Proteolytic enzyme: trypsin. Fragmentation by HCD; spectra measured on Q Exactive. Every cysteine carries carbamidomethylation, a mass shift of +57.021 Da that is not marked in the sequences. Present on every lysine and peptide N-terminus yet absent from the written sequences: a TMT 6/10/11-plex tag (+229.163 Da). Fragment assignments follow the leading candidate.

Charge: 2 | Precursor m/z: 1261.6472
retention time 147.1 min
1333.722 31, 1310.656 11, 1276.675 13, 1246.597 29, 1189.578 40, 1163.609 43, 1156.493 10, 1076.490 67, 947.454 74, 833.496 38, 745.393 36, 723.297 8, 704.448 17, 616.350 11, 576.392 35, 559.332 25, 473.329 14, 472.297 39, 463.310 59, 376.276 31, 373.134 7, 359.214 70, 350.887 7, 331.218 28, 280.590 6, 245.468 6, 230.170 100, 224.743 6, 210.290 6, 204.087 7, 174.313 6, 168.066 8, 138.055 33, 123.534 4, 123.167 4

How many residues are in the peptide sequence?
The peptide has 19 residues.

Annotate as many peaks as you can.
376.276,y1 +K
463.310,y2 +S
576.392,y3 +L
704.448,y4 +Q
833.496,y5 +E
1163.609,y8 +SQD
1333.722,y10 +GI
359.214,b1 +E
472.297,b2 +L
559.332,b3 +S
616.350,b4 +G
745.393,b5 +E
947.454,b7 +SD
1076.490,b8 +E
1189.578,b9 +L
1246.597,b10 +G
331.218,a1
373.134,internal QDE
230.170,intact tag

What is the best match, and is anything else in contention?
{"ELSGESDELGISQDEQLSK": "very high, 99%"}

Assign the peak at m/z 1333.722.
That's y10 at m/z 1333.722, in other words the last 10 residues (GISQDEQLSK), charge 1+.

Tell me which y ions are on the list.
y1, y2, y3, y4, y5, y8 and y10.

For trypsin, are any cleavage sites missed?
None present.